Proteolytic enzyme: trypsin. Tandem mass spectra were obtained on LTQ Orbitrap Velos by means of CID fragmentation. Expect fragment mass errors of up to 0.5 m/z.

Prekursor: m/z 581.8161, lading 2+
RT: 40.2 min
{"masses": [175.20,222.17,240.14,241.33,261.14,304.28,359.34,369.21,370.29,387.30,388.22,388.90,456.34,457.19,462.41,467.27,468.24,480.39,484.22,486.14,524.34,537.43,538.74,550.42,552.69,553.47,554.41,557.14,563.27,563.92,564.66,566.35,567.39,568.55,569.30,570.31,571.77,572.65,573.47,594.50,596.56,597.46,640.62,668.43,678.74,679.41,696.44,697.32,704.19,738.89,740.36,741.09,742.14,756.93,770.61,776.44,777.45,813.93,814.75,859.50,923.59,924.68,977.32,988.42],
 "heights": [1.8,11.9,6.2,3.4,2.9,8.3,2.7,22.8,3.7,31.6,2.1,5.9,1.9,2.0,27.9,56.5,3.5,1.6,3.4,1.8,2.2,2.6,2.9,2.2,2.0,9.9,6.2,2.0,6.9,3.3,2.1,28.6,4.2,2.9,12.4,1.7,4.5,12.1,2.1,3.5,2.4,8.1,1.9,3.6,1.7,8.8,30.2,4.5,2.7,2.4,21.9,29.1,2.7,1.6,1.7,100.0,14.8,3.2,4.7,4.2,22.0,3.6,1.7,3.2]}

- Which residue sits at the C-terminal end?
  Arginine (R)

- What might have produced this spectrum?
  (pyro)-QKFPLVYER (99%)

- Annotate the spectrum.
    175.20 y1
  222.17 b2-H2O
  240.14 b2
  304.28 y2
  359.34 a3
  369.21 b3-H2O
  387.30 b3
  388.22 b3 iso1
  388.90 y6++
  462.41 y7++
  467.27 y3
  468.24 y3 iso1
  484.22 b4
  566.35 y4
  567.39 y4 iso1
  569.30 a5
  572.65 p-H2O++
  597.46 b5
  668.43 a6
  679.41 y5
  696.44 b6
  697.32 b6 iso1
  776.44 y6
  777.45 y6 iso1
  859.50 b7
  923.59 y7
  924.68 y7 iso1
  988.42 b8

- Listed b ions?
  b2, b3, b4, b5, b6, b7 and b8.